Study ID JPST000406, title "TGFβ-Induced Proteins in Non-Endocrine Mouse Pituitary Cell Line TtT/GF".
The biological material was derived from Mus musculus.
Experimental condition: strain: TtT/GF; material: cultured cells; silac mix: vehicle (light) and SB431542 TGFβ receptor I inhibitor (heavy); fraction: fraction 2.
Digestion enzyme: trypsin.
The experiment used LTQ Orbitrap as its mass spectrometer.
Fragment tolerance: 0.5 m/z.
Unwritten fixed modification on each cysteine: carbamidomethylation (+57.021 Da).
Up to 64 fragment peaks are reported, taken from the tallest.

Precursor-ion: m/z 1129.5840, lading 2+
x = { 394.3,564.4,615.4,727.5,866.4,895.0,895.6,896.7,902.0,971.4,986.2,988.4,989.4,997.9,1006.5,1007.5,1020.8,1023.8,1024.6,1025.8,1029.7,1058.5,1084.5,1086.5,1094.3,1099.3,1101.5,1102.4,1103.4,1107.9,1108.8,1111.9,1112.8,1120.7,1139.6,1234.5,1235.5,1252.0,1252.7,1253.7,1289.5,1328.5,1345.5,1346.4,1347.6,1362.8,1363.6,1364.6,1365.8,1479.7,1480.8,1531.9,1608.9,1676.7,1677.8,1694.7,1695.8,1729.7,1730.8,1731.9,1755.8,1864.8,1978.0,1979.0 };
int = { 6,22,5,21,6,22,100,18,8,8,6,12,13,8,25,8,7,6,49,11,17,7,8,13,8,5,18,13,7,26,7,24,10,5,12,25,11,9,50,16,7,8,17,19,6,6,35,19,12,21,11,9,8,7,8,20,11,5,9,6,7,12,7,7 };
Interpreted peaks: 394.3 y_3 +IQK[Label:13C(6)]; 564.4 y_5 +GL; 727.5 y_6 +Y; 895.6 y_8 +PA; 1024.6 y_9 +E; 1139.6 y_10 +D; 1252.7 y_11 +L; 1479.7 y_13 +NL; 1608.9 y_14 +E; 1755.8 y_15 +F; 986.2 y_17^2 +QS; 1029.7 y_18^2 +S; 1086.5 y_19^2 +L; 1006.5 b_9; 1234.5 b_11 +LD; 1363.6 b_12 +E; 1694.7 b_15 +PAY; 1864.8 b_17 +GL; 1978.0 b_18 +I; 988.4 b_9-H2O; 989.4 b_9-NH3; 1101.5 b_10-H2O; 1345.5 b_12-H2O; 1676.7 b_15-H2O; 1120.7 precursor-H2O^2; 896.7 y_8 13C; 1025.8 y_9 13C; 1102.4 b_10-H2O 13C; 1235.5 b_11 13C; 1253.7 y_11 13C; 1364.6 b_12 13C; 1480.8 y_13 13C; 1695.8 b_15 13C; 1979.0 b_18 13C
Sequence: SLSQSFENLLDEPAYGLIQK[Label:13C(6)] (confidence 0.99)
PTMs: a heavy SILAC label on K20; Formula: C95[13C]6H158N24O34; Theoretical neutral mass: 2257.1574 Da; Precursor error: -1.7 ppm; Bonds covered: 14 of 19; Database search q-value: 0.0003; Protein: TBC1 domain family member 15 (Tbc1d15, Q9CXF4); Position in protein: 201-220; Protein's organism: Mus musculus; Measured neutral mass: 2257.153 Da